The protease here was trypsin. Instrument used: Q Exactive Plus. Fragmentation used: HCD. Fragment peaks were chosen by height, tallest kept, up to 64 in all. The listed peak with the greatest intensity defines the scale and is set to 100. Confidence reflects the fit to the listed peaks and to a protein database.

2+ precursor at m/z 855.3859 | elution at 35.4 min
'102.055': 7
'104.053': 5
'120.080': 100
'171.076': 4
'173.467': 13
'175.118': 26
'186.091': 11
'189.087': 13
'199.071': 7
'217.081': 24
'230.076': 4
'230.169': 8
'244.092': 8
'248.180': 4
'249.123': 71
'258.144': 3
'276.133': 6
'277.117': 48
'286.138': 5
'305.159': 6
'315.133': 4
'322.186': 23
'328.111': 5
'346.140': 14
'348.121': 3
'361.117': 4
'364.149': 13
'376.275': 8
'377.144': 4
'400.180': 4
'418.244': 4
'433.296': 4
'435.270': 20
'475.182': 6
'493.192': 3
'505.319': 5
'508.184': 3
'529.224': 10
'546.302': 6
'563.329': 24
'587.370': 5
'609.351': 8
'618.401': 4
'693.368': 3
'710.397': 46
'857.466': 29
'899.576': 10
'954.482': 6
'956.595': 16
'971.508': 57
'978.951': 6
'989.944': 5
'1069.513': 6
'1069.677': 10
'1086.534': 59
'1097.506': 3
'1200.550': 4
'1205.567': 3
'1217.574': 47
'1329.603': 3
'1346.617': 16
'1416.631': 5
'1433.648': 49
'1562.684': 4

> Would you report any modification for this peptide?
Nope.

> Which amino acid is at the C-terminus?
R (arginine).

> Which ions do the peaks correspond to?
imm. E = 102.06; imm. M = 104.05; imm. F = 120.08; y1 = 175.12; int. ES-CO = 189.09; int. ES-H2O = 199.07; int. ES = 217.08; int. DN = 230.08; a2 = 249.12; int. FQ = 276.13; b2 = 277.12; y2-NH3 = 305.16; y2 = 322.19; b3-H2O = 346.14; int. SEM = 348.12; int. MDN = 361.12; b3 = 364.15; int. DNF = 377.14; y3-NH3 = 418.24; y3 = 435.27; b4-H2O = 475.18; b4 = 493.19; int. MDNF = 508.18; y4-NH3 = 546.30; y4 = 563.33; y5-NH3 = 693.37; y5 = 710.40; y6 = 857.47; y7-NH3 = 954.48; y7 = 971.51; y8-NH3 = 1069.51; y8 = 1086.53; y9-NH3 = 1200.55; y9 = 1217.57; y10 = 1346.62; y11-NH3 = 1416.63; y11 = 1433.65; y12 = 1562.68

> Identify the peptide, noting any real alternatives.
FESEMDNFFQLFR - secure, 99%